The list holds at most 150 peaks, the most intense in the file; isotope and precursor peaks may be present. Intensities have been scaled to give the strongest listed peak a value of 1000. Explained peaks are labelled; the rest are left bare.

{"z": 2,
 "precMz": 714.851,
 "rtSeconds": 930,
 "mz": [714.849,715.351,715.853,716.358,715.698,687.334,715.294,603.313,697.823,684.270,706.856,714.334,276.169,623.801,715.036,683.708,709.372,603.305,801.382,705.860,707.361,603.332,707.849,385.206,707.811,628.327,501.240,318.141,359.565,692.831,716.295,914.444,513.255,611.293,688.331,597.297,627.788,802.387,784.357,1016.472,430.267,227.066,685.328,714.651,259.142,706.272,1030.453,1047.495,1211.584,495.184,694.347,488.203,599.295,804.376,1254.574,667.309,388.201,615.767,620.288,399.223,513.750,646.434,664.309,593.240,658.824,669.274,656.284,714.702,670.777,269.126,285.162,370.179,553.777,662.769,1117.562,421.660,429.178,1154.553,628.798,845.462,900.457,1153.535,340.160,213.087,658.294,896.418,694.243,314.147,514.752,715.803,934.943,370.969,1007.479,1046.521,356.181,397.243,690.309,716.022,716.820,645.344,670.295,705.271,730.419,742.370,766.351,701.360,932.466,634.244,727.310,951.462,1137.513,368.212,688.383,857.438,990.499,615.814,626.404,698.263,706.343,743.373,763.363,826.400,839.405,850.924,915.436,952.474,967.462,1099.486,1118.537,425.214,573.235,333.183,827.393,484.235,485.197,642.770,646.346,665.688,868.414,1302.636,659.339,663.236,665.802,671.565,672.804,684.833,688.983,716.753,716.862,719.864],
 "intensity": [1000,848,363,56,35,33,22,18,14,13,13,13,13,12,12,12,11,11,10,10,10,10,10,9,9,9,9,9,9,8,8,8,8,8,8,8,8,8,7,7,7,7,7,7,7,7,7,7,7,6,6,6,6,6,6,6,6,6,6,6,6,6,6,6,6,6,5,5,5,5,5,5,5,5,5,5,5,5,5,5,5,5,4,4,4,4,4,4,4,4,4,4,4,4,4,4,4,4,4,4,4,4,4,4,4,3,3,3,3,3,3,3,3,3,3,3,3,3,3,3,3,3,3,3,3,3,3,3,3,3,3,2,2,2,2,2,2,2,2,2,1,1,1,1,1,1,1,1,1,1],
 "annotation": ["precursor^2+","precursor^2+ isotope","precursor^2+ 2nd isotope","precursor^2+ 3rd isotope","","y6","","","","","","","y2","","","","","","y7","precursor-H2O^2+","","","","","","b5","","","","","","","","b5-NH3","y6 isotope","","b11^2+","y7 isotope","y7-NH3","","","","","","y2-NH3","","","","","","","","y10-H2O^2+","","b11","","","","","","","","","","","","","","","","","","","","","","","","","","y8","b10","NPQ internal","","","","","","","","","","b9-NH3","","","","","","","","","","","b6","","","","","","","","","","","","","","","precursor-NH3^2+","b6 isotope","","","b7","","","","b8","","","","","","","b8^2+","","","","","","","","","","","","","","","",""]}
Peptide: GREWVNPQGETR - highly likely, 90%
Calculated mass: 1427.6906 Da; Intensity explained: 78%; Backbone bonds with an ion: 7 of 11; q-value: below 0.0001; Neutral mass: 1427.687 Da; Stretches of unproven order: G1-W4, G9-E10

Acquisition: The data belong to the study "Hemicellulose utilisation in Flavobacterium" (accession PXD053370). The biological source of the sample is Flavobacterium sp. F52. Proteins were digested with trypsin. The peptides were measured on Orbitrap Fusion.